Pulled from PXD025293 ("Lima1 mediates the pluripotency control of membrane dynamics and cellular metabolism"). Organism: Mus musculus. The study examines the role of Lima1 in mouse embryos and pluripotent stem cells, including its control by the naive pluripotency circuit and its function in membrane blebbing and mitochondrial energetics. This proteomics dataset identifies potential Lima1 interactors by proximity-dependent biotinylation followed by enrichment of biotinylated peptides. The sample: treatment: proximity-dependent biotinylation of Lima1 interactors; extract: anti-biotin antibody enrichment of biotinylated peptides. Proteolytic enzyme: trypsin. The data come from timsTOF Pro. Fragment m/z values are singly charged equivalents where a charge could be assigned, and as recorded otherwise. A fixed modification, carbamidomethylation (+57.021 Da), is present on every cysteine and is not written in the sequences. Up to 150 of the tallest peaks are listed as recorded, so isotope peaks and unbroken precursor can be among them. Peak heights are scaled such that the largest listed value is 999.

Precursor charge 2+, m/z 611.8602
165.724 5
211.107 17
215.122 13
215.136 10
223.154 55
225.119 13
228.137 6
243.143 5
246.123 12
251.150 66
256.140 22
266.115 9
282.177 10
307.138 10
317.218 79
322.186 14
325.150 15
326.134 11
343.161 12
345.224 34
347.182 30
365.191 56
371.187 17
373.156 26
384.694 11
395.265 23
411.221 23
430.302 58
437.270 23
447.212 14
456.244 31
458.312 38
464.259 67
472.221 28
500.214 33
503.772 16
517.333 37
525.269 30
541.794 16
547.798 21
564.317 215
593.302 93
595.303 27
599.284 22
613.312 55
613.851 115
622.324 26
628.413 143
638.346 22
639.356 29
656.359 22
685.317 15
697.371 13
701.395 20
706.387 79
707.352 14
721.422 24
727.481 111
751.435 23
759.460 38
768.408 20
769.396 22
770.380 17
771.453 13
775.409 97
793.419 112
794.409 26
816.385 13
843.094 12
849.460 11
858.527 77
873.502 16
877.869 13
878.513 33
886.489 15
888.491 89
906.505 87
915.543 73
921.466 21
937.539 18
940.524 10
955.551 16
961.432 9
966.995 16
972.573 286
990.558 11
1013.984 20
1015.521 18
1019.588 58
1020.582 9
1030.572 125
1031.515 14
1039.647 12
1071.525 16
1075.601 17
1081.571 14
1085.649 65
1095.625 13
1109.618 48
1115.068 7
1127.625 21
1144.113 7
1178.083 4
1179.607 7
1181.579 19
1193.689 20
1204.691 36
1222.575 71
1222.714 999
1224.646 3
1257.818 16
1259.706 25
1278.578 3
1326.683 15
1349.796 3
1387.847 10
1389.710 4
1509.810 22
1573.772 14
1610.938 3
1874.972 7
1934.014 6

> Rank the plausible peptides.
HINVELSLLGK [0.99]

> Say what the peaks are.
1222.714 is prec+, 972.573 is y9+, 793.419 is b7+, 775.409 is b7-H2O+, 593.302 is b5+, 888.491 is b8-H2O+, 906.505 is b8+, 317.218 is y3+, 706.387 is b6+, 858.527 is y8+, 464.259 is b4+, 251.150 is b2+, 1085.649 is y10+, 430.302 is y4+, 1019.588 is b9+, 365.191 is b3+, 223.154 is a2+, 759.460 is y7+, 517.333 is y5+, 878.513 is a8+, 456.244 is internal INVE, 347.182 is b3-H2O+, 955.551 is y9-NH3+, 325.150 is internal NVE-H2O, 343.161 is internal NVE

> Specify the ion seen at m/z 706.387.
The signal at m/z 706.387 corresponds to b6+, namely the first 6 residues (HINVEL), charge 1+.

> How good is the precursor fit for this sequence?
Against the calculated m/z of 611.8613, the error is -1.9 ppm.

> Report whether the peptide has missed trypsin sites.
None present.